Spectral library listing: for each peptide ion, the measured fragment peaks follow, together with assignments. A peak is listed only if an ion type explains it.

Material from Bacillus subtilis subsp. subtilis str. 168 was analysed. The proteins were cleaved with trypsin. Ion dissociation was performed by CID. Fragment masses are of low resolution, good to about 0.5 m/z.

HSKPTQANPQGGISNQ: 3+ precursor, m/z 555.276
244.1 24 y(2)-NH3
261.0 40 y(2)
348.2 90 y(3)
432.9 50 b(8)++
439.7 93 b(13)+++
545.2 113 b(10)++
573.9 50 b(11)++
602.4 155 b(12)++
659.0 999 b(13)++
702.6 415 b(14)++
759.6 443 b(15)++
800.5 31 y(8)
Posterior probability: 99%